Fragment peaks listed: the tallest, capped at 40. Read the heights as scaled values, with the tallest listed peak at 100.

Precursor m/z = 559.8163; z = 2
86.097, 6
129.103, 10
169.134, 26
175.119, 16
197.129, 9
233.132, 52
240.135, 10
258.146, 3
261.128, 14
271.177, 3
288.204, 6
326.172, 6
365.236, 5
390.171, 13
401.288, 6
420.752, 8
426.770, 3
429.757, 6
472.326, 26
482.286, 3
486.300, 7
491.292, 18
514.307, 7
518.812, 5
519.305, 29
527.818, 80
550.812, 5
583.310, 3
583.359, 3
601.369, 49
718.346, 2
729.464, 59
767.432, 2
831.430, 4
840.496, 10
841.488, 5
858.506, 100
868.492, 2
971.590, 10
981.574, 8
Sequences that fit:
- M[Oxidation]IEKEAIIR (firm)
Chemical formula: C48H87N13O15S
Monoisotopic mass: 1117.6165 Da
Bonds covered: 8 of 8
Peak labels:
y1 175.119
y2 288.204
y3 401.288
y4 472.326
y5 601.369
y6 729.464
y6(2+) 365.236
y7 858.506
y7(2+) 429.757
y8 971.590
y8(2+) 486.300
b2 261.128
b3 390.171
b6 718.346
b7 831.430
y2-NH3 271.177
y5-H2O 583.359
y7-H2O 840.496
y7-NH3 841.488
y7-H2O(2+) 420.752
b2-CH4SO 197.129
b3-CH4SO 326.172
b5-CH4SO 583.310
b7-CH4SO 767.432
a2 233.132
prec-CH4SO(2+) 527.818
prec-H2O(2+) 550.812
internal EK-H2O 240.135
internal EK 258.146
immonium L/I 86.097

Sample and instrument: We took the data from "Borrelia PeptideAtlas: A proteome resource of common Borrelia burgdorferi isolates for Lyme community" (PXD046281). Sampled organism(s): Borreliella burgdorferi. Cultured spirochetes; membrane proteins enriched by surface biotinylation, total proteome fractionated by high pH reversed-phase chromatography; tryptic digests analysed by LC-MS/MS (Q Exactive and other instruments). Recorded for this sample: run type: fraction series; strain: B31-5A4; extract: total proteome, high pH reversed-phase fractionation; fraction: fraction 14.